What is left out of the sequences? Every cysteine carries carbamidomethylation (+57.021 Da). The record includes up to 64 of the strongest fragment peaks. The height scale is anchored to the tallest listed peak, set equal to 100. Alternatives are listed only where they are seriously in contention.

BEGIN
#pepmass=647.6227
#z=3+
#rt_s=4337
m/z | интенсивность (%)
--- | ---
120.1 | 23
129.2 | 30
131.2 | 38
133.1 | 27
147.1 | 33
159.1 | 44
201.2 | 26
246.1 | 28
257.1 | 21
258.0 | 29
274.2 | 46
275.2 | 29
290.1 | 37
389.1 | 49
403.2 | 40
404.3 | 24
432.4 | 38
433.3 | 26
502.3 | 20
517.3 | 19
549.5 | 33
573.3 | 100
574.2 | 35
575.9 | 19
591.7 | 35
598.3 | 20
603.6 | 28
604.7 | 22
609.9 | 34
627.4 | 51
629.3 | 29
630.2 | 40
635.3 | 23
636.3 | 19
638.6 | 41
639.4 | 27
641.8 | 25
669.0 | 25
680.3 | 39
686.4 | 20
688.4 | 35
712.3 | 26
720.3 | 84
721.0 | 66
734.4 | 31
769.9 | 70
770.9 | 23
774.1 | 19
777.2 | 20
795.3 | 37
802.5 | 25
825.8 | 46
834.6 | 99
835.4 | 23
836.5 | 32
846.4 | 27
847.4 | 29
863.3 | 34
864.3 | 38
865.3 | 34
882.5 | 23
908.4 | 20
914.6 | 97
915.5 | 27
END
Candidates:
1) ICEVWACNLDEEM[+15.9949]KK (99%)
Modifications: oxidation on M13
Monoisotopic mass: 1939.8478 Da
Precursor mass error: -0.8 ppm
Explained intensity: 38%
Cleavages seen: 10 of 14
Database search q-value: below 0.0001
Protein match: CCR4-NOT transcription complex subunit 7 (Cnot7, Q60809)
Protein positions: 12-26
Neutral mass: 1939.846 Da
Marked peaks:
834.6	y13²⁺
914.6	y14²⁺
720.3	y11²⁺
769.9	y12²⁺
627.4	y10²⁺
274.2	b2
159.1	imm W
403.2	b3
680.3	y5
795.3	y6
591.7	y9²⁺
688.4	b5
147.1	y1
129.2	y1-H2O
246.1	a2
641.8	precursor-H2O³⁺
908.4	y7
502.3	b4
517.3	b8²⁺

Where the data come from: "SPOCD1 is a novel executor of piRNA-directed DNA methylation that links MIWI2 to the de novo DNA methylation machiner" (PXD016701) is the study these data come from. The sample originates from Mus musculus. Recorded for this sample: material: foetal testis; time: embryonic day 16.5; genotype: wild type; treatment: benzonase; extract: anti-HA immunoprecipitation. Digestion of the proteins employed trypsin. Precursors were fragmented using HCD; instrument: Orbitrap Fusion Lumos. Low-resolution MS/MS; allow 0.5 m/z on fragment masses.